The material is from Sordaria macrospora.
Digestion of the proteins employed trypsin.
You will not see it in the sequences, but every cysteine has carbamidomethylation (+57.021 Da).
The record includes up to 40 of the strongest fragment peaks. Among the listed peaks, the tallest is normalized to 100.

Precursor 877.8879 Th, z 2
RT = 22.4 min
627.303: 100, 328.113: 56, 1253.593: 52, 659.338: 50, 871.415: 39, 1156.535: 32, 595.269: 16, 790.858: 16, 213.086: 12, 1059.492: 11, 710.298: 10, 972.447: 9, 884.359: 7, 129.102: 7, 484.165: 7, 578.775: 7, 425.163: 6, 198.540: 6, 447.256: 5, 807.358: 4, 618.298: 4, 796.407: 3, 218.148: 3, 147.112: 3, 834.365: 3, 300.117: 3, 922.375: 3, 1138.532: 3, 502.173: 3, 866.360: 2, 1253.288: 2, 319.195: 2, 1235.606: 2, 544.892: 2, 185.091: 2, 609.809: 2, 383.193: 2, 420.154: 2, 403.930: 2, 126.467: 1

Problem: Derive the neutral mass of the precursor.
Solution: 1753.761 Da; that is (m/z − 1.00728) times 2.

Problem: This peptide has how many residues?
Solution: The peptide has 17 residues.

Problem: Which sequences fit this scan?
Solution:
#1 SSPDDPPSTPDPDQTAK: 99%

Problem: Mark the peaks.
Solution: 129.102 -> y1-H2O | 147.112 -> y1 | 185.091 -> int(SP) | 213.086 -> int(PD) | 218.148 -> y2 | 300.117 -> int(SPD) | 319.195 -> y3 | 328.113 -> int(PDD) | 383.193 -> int(PPST) | 425.163 -> int(PDDP) | 447.256 -> y4 | 484.165 -> b5-H2O | 502.173 -> b5 | 578.775 -> y11++ | 595.269 -> int(PPSTPD) | 618.298 -> y12-H2O++ | 627.303 -> y12++ | 659.338 -> y6 | 790.858 -> y15++ | 834.365 -> y16++ | 866.360 -> b9-H2O | 871.415 -> y8 | 884.359 -> b9 | 972.447 -> y9 | 1059.492 -> y10 | 1138.532 -> y11-H2O | 1156.535 -> y11 | 1235.606 -> y12-H2O | 1253.593 -> y12

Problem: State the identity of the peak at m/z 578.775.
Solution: The peak at m/z 578.775 comes from y11++, that is, the last 11 residues (PSTPDPDQTAK), charge 2+.